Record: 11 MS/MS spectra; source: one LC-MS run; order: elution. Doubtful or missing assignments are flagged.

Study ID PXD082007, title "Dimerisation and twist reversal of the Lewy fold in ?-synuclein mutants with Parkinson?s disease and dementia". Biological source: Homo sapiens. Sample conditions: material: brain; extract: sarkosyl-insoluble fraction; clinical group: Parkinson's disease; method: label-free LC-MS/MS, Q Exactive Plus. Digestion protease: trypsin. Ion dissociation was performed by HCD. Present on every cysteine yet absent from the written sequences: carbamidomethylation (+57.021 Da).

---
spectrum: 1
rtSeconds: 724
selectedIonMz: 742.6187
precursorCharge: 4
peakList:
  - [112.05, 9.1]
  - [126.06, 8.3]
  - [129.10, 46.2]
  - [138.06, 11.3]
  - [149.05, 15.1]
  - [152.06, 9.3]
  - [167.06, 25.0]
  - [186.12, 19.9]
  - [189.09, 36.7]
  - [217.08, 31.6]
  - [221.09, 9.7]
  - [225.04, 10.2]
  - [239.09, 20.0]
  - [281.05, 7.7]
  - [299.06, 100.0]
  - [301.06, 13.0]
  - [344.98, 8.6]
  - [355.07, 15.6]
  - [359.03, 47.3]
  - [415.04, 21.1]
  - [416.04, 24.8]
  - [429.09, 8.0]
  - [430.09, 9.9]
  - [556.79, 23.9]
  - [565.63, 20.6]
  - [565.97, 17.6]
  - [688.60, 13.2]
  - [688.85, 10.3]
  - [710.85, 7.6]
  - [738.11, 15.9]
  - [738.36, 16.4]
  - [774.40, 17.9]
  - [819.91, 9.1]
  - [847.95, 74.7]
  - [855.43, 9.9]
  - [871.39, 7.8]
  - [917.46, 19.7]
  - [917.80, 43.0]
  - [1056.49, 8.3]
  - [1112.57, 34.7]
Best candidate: SEGEDKPQSEGKPASQAKPESQPRAAEK at M+1
Match confidence: low, 60%
Labelled peaks: y1-H2O+ 129.10; a2+ 189.09; b2+ 217.08; y10++ 556.79; y16+++ 565.63; precursor-NH3++++ 738.11; precursor-NH3++++ isotope 738.36; y22+++ 774.40; y16++ 847.95; y24+++ 855.43; b8+ 871.39; y26+++ 917.46; y26+++ isotope 917.80; y10+ 1112.57

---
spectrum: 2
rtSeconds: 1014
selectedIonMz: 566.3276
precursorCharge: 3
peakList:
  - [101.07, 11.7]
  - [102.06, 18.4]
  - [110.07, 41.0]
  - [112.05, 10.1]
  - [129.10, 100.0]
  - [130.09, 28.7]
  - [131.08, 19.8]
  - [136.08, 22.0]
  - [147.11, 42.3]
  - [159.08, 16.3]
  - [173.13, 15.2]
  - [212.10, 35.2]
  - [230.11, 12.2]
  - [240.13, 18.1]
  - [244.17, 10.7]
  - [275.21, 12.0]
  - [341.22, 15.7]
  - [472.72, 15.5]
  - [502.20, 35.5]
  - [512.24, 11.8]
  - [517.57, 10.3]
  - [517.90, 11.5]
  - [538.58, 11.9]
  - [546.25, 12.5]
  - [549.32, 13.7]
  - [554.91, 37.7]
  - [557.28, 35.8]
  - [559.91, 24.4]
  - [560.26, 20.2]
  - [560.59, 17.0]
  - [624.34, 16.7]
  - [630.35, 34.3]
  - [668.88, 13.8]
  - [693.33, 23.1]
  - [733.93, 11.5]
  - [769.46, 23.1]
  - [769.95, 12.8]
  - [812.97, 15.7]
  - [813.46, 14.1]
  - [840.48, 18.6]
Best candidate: ASALQEKKPLPEEKK at M+1
Match confidence: high, 99%
Modifications: none | Share of listed intensity explained: 48% | Protein match: Protein piccolo (PCLO, Q9Y6V0) | Taxon: Homo sapiens
Labelled peaks: Imm-Q 101.07; Imm-E 102.06; y1-H2O+ 129.10; y1-NH3+ 130.09; a2+ 131.08; y1+ 147.11; b2+ 159.08; b3-H2O+ 212.10; b3+ 230.11; y2+ 275.21; y5+ 630.35; y11-NH3++ 668.88; y12++ 733.93; y13++ 769.46; y14++ 812.97; y7+ 840.48

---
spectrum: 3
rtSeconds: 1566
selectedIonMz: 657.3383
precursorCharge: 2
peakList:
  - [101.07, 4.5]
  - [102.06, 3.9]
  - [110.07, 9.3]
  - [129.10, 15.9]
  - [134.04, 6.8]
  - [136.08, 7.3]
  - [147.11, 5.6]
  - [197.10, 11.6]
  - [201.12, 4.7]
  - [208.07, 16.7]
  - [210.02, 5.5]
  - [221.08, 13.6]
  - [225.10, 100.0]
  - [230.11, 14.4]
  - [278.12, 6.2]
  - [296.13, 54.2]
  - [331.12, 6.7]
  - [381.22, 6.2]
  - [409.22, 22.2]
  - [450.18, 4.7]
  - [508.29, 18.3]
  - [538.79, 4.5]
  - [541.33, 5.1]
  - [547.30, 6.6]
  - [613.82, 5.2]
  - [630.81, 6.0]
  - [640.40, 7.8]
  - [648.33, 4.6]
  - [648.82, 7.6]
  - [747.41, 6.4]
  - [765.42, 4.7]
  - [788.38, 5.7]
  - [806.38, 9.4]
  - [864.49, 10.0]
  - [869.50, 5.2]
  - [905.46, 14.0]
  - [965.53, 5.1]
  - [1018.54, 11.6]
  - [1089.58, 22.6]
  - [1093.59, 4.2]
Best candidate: SHAIVKEVTQSD
Match confidence: high, 99%
Modifications: none | Mass error: -0.2 ppm | Share of listed intensity explained: 83% | Protein match: Neurofilament medium polypeptide (NEFM, P07197) | Taxon: Homo sapiens
Labelled peaks: Imm-Q 101.07; Imm-E 102.06; Imm-H 110.07; y1+ 134.04; a2+ 197.10; int(VT) 201.12; y2+ 221.08; b2+ 225.10; int(TQ) 230.11; b3-H2O+ 278.12; b3+ 296.13; y3-H2O+ 331.12; a4+ 381.22; b4+ 409.22; y4+ 450.18; b5+ 508.29; b10-NH3++ 538.79; b10++ 547.30; y11++ 613.82; precursor-H2O++ 648.33; precursor-NH3++ 648.82; b7-H2O+ 747.41; b7+ 765.42; y7-H2O+ 788.38; y7+ 806.38; b8+ 864.49; y8+ 905.46; y9+ 1018.54; y10+ 1089.58; b10+ 1093.59

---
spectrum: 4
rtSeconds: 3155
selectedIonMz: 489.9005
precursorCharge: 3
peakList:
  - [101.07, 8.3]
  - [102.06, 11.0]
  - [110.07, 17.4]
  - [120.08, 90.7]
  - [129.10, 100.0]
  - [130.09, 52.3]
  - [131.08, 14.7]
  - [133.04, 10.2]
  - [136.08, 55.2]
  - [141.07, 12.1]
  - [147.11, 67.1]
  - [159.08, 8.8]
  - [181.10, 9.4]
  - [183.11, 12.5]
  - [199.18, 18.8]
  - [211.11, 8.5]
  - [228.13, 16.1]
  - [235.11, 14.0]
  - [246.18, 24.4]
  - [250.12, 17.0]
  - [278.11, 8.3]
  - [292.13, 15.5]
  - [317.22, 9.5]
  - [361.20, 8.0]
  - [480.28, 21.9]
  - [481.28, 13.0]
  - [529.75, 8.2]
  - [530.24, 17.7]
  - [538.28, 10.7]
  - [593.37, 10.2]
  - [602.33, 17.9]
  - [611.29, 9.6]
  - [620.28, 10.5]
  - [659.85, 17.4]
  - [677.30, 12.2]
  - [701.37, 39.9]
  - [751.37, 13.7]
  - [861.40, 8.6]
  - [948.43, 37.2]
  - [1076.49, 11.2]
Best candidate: INYQSCPDWRK at M+1
Match confidence: high, 99%
Modifications: only the fixed ones | Share of listed intensity explained: 53% | Protein match: ADP-ribosyl cyclase/cyclic ADP-ribose hydrolase 1 (CD38, P28907) | Taxon: Homo sapiens
Labelled peaks: Imm-Q 101.07; y1-H2O+ 129.10; y1-NH3+ 130.09; Imm-C(cam) 133.04; Imm-Y 136.08; y1+ 147.11; b2-NH3+ 211.11; b2+ 228.13; y8-H2O++ 529.75; y8-NH3++ 530.24; y9++ 620.28; y10++ 677.30; y5+ 701.37; y6+ 861.40; y7+ 948.43; y8+ 1076.49

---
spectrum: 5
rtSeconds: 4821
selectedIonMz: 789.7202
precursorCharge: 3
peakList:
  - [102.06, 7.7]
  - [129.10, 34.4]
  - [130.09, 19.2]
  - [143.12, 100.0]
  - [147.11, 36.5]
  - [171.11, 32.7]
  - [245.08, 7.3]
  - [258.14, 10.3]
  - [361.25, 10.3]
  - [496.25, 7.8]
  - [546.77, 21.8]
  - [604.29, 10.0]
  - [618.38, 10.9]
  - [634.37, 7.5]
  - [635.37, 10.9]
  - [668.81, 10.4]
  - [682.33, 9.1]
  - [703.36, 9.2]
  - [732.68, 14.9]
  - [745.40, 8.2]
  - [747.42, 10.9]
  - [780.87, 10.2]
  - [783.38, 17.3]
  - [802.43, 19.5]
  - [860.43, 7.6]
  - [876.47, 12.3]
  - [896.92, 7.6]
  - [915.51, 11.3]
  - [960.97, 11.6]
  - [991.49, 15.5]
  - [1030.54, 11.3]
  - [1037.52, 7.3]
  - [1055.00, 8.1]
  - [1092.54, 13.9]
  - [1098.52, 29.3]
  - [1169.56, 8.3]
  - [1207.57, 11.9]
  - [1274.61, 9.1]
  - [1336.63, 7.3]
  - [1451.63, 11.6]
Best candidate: GISSTKEVLDEDTDEEKETLK at M+1
Match confidence: high, 99%
Modifications: none | Share of listed intensity explained: 89% | Protein match: Rab GTPase-activating protein 1 (RABGAP1, Q9Y3P9) | Taxon: Homo sapiens
Labelled peaks: Imm-E 102.06; y1-H2O+ 129.10; y1-NH3+ 130.09; a2+ 143.12; y1+ 147.11; b2+ 171.11; int(DE) 245.08; b3+ 258.14; y3+ 361.25; y8++ 496.25; y9++ 546.77; y10++ 604.29; y5+ 618.38; y11++ 668.81; b7+ 703.36; y19+++ 732.68; y6+ 747.42; precursor-H2O+++ 783.38; b8+ 802.43; y7+ 876.47; y15++ 896.92; b9+ 915.51; y16++ 960.97; y8+ 991.49; b10+ 1030.54; y18++ 1055.00; y9+ 1092.54; y19++ 1098.52; y10+ 1207.57; b12+ 1274.61; y11+ 1336.63; y12+ 1451.63

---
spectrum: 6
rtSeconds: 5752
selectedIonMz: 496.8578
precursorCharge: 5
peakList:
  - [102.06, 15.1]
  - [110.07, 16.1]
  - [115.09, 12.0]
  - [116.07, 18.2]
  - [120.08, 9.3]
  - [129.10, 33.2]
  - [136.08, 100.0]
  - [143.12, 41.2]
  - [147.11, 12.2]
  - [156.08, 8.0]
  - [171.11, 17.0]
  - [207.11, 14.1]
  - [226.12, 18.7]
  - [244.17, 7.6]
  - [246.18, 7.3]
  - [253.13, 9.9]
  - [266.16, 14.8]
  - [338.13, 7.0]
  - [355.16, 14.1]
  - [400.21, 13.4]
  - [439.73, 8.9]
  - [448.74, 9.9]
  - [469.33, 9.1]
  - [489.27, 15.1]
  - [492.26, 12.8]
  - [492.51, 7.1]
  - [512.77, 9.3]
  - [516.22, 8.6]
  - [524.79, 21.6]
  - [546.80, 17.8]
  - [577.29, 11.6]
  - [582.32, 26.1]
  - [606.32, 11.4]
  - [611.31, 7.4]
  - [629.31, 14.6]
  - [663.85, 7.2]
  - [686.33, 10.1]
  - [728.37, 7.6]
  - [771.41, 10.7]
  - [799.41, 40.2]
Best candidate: AVDRPM(+15.99)LPQEYAVEAHFKHKP at M+1
Match confidence: medium, 65%
Runners-up: AVDRP(+15.99)MLPQEYAVEAHFKHKP at M+1 [very low, 35%]
Protein match: Arf-GAP with dual PH domain-containing protein 1 (ADAP1, O75689) | Taxon: Homo sapiens
Labelled peaks under the best match: Imm-E 102.06; Imm-H 110.07; y1+ 116.07; Imm-F 120.08; Imm-Y 136.08; a2+ 143.12; b2+ 171.11; int(PQ) 226.12; y2+ 244.17; int(KH) 266.16; int(PQE) 355.16; b7++ 400.21; b8-H2O++ 439.73; b8++ 448.74; b9++ 512.77; int(DRPM(+15.99)) 516.22; y9++ 546.80; b10++ 577.29; y10++ 582.32; y11++ 663.85; b6+ 686.33; y12++ 728.37; a7+ 771.41; b7+ 799.41

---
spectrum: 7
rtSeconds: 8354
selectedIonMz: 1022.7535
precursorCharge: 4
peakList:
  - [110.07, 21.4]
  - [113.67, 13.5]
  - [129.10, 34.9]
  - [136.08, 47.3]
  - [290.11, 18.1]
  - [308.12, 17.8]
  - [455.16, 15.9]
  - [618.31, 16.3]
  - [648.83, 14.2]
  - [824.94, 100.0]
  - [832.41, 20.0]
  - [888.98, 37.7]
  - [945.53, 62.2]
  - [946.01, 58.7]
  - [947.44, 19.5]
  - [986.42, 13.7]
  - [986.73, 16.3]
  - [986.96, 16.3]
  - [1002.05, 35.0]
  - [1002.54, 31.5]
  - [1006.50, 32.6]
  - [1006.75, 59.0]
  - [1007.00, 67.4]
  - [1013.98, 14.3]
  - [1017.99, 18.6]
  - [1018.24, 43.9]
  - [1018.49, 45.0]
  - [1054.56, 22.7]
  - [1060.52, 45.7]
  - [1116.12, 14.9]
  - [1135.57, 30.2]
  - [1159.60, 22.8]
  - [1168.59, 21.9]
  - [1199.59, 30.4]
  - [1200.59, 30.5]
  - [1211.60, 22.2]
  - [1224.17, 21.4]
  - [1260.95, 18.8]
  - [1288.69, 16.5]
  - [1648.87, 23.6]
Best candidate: GSYM(+15.99)EVEDNRSQVETDDLILKPGVVHVIDVDRGEEK at M+1
Match confidence: fairly high, 95%
Modifications: oxidation on M4 | Share of listed intensity explained: 78% | Protein match: Aquaporin-4 (AQP4, P55087) | Taxon: Homo sapiens
Labelled peaks: Imm-H 110.07; y1-H2O+ 129.10; Imm-Y 136.08; b3-H2O+ 290.11; b3+ 308.12; b4+ 455.16; y5+ 618.31; y11++ 648.83; y15++ 824.94; y7+ 832.41; y16++ 888.98; y17++ 945.53; y8+ 947.44; y18++ 1002.05; precursor-CH4SO++++ 1006.50; precursor-CH4SO++++ isotope 1006.75; precursor-CH4SO++++ 2nd isotope 1007.00; precursor-H2O++++ 1017.99; precursor-NH3++++ 1018.24; precursor-NH3++++ isotope 1018.49; y9+ 1060.52; y20++ 1116.12; y30+++ 1135.57; y10+ 1159.60; y31+++ 1168.59; y32+++ 1211.60; y22++ 1224.17; y23++ 1288.69; y15+ 1648.87

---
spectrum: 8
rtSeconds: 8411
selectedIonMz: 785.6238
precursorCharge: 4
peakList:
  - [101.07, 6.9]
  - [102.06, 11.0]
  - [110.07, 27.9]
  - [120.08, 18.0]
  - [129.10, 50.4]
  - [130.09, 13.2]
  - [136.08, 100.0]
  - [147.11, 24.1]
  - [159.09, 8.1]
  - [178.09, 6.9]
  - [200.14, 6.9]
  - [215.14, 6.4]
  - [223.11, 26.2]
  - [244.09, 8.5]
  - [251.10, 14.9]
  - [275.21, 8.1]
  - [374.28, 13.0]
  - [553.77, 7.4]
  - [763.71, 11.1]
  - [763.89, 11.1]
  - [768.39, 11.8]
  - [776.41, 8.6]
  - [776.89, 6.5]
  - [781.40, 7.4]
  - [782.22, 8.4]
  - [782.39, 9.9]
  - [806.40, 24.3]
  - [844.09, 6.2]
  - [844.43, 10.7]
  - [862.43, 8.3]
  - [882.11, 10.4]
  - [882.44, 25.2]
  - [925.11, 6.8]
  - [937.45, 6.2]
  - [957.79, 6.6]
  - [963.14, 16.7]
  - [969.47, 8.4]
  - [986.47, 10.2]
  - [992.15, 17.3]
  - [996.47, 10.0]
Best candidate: YSNEN(+0.98)LDLARAQAVLEEDHYGMEDVKK at M+1
Match confidence: very low, 35%
Runners-up: YSN(+0.98)ENLDLARAQAVLEEDHYGMEDVKK at M+1 [very low, 35%]; YSNENLDLARAQAVLEEDHYGMEDVKK at M+2 [very low, 10%]; YSNENLDLARAQ(+0.98)AVLEEDHYGMEDVKK at M+1 [very low, 10%]
Protein match: Lon protease homolog, mitochondrial (LONP1, P36776) | Taxon: Homo sapiens
Labelled peaks under the best match: Imm-Q 101.07; Imm-E 102.06; Imm-H 110.07; y1-H2O+ 129.10; y1-NH3+ 130.09; Imm-Y 136.08; y1+ 147.11; a2+ 223.11; int(NE) 244.09; b2+ 251.10; y2+ 275.21; y3+ 374.28; y9++ 553.77; y7+ 806.40; y22+++ 844.09; y23+++ 882.44; y16-NH3++ 937.45; y8+ 969.47

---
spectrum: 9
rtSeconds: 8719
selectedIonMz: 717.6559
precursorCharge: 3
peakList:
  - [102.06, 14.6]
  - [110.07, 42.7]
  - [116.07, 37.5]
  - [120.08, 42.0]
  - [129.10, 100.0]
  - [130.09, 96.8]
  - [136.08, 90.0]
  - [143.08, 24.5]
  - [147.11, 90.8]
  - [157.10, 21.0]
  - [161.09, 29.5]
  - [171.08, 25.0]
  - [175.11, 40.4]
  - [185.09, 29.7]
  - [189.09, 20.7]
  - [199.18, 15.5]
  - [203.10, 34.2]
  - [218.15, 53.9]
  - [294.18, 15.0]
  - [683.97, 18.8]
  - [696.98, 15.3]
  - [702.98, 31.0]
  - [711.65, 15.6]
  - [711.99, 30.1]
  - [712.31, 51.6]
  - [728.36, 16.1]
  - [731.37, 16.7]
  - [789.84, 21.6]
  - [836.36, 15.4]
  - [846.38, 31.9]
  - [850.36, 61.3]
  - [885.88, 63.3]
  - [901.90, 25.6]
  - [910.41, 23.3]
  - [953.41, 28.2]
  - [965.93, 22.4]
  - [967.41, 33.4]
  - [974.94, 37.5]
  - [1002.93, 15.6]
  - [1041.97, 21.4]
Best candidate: TTEQLIEAVNNGDFEAYAK with a calcium ion in place of two protons (+37.947 Da); the site is not settled
Match confidence: low, 40%
Labelled peaks: Imm-E 102.06; Imm-F 120.08; y1-H2O+ 129.10; y1-NH3+ 130.09; Imm-Y 136.08; y1+ 147.11; a2+ 175.11; b2-H2O+ 185.09; b2+ 203.10; y2+ 218.15; y18+++ 683.97; precursor-H2O+++ 711.65; precursor-NH3+++ 711.99; y6+ 728.36; y14++ 789.84; y15++ 846.38; y16-NH3++ 901.90; y16++ 910.41; y17-H2O++ 965.93; y17++ 974.94

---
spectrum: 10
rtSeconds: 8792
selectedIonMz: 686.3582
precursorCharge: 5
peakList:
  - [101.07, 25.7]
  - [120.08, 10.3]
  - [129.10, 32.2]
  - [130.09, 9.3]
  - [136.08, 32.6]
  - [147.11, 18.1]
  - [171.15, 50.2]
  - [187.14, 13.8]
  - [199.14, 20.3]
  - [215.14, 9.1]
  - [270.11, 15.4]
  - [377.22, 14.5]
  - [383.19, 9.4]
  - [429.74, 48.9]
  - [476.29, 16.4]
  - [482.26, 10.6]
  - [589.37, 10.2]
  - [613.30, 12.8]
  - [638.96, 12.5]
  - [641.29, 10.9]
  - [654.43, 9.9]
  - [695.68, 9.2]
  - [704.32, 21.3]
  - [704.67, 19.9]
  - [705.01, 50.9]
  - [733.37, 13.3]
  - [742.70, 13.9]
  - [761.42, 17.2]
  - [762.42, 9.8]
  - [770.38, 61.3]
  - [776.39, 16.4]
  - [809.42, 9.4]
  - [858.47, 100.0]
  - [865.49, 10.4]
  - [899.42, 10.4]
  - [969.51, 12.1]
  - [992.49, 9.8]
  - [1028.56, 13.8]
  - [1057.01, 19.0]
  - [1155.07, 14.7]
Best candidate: VVYYRALYPFESRSHDEITIQPGDIVMVK at M+2
Match confidence: fairly high, 95%
Modifications: none | Share of listed intensity explained: 77% | Protein match: Intersectin-1 (ITSN1, Q15811) | Taxon: Homo sapiens
Labelled peaks: Imm-Q 101.07; Imm-F 120.08; y1-H2O+ 129.10; y1-NH3+ 130.09; Imm-Y 136.08; y1+ 147.11; a2+ 171.15; int(IT-CO) 187.14; b2+ 199.14; int(IT) 215.14; int(PGD) 270.11; y3+ 377.22; int(PGDI) 383.19; y8++ 429.74; y4+ 476.29; int(PGDIV) 482.26; y5+ 589.37; int(PGDIVM) 613.30; b17+++ 705.01; b18+++ 742.70; y7+ 761.42; b19+++ 776.39; y8+ 858.47; b7+ 865.49; y17++ 969.51; b16++ 992.49; b8+ 1028.56; b17++ 1057.01; b19-H2O++ 1155.07

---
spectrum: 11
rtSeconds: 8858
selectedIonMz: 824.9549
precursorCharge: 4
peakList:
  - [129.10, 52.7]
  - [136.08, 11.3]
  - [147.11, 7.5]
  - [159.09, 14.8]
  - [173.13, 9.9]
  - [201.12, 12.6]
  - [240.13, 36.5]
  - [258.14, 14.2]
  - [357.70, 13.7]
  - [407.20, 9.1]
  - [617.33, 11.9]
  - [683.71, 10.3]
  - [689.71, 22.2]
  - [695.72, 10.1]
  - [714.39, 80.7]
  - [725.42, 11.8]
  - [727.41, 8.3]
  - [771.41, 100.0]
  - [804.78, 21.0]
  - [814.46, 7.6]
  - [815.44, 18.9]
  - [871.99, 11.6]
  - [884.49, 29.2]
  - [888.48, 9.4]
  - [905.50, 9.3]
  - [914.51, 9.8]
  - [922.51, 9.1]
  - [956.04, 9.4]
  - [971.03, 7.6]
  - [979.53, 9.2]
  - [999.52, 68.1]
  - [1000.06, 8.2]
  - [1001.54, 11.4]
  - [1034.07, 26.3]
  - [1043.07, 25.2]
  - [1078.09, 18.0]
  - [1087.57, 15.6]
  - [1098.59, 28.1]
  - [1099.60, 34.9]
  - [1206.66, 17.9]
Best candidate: KEPGTLVYIEKPRSAAGLSSLVDLGPPLMEK at M+1
Match confidence: fairly high, 90%
Modifications: none | Share of listed intensity explained: 78% | Protein match: Sickle tail protein homolog (KIAA1217, Q5T5P2) | Taxon: Homo sapiens
Labelled peaks: y1-H2O+ 129.10; Imm-Y 136.08; y1+ 147.11; int(LS-CO) 173.13; int(LS) 201.12; b2-H2O+ 240.13; b2+ 258.14; y6++ 357.70; y3+ 407.20; y5+ 617.33; b20+++ 695.72; y6+ 714.39; b7+ 725.42; y7+ 771.41; b23+++ 804.78; y8+ 884.49; b8+ 888.48; b18++ 956.04; y19++ 971.03; y9+ 999.52; b20-H2O++ 1034.07; b20++ 1043.07; y10+ 1098.59; b21++ 1099.60; b23++ 1206.66